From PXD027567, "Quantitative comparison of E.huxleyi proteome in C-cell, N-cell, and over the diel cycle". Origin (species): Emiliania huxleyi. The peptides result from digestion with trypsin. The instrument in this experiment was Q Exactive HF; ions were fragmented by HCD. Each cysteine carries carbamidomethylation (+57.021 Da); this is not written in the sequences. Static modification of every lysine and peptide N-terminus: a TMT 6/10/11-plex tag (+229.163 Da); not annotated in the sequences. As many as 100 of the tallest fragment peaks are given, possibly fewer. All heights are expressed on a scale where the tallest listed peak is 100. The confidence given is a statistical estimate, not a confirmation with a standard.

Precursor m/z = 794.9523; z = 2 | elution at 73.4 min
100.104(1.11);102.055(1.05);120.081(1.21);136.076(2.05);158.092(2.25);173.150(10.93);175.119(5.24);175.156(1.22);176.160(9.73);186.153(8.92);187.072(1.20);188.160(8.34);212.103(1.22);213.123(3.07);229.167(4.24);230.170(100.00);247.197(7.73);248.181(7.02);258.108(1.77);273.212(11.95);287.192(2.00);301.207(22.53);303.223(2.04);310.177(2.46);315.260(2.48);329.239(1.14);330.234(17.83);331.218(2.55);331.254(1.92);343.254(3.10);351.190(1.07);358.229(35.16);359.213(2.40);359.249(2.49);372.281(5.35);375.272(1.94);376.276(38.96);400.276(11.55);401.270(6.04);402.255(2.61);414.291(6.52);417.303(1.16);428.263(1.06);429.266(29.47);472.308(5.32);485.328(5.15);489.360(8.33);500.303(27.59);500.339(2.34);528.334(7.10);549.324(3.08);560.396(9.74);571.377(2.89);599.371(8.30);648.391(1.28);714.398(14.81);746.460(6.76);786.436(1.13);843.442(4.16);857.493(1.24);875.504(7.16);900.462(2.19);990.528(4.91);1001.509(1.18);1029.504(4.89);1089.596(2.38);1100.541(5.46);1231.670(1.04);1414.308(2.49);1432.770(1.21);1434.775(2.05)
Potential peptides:
1) QAAVDEGEAIK: 99%
Elemental formula: C63[13C]8H119N15[15N]2O23
Theoretical neutral mass: 1587.8874 Da
Backbone bonds with an ion: 10 of 10
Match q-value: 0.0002
Residues the ladder does not order: none
Peak annotations: 102.06 (immonium E) | 187.07 (int. EG) | 230.17 (cleaved tag) | 258.11 (int. GEA) | 330.23 (a1) | 358.23 (b1) | 359.25 (y1-NH3) | 376.28 (y1) | 401.27 (a2) | 429.27 (b2) | 472.31 (a3) | 489.36 (y2) | 500.30 (b3) | 560.40 (y3) | 571.38 (a4) | 599.37 (b4) | 714.40 (b5) | 746.46 (y5) | 786.44 (parent-NH3^2+) | 843.44 (b6) | 857.49 (y6-H2O) | 875.50 (y6) | 900.46 (b7) | 990.53 (y7) | 1001.51 (a8) | 1029.50 (b8) | 1089.60 (y8) | 1100.54 (b9) | 1231.67 (y10)